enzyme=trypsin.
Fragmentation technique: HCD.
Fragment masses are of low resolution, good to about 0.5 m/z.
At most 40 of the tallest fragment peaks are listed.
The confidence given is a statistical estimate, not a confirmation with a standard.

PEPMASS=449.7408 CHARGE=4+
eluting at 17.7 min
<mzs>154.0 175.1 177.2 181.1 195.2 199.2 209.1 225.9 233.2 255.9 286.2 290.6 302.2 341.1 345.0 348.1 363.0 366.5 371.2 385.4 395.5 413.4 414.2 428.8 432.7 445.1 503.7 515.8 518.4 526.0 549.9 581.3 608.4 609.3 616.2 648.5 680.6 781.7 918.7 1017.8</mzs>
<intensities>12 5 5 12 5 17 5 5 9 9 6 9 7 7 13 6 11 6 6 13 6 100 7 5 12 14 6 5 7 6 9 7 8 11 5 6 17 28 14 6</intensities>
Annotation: {"290.6": "y5^2", "680.6": "y6 +T", "341.1": "y6^2", "781.7": "y7 +T", "918.7": "y8 +H", "1017.8": "y9 +V", "608.4": "y11^2 +PT", "413.4": "b3 +RQQ", "255.9": "b4^2 +P", "609.3": "b11^2", "395.5": "b3-H2O", "549.9": "b10-H2O^2", "385.4": "a3", "414.2": "b3 isotope"}
Sequence: RQQPAPTVHTTTTTTR (99%)
Mods: none
Molecular formula: C74H126N26O26
Precursor error: +0.2 ppm
Bond coverage: 8 of 15
Source protein: WGxxGxxG-CTERM domain-containing protein (DR_1067, Q9RVG2)
Protein's organism: Deinococcus radiodurans
Termini: one end was not made by the enzyme
Residues whose order the peaks leave open: R1-Q3, P6-T7, T12-R16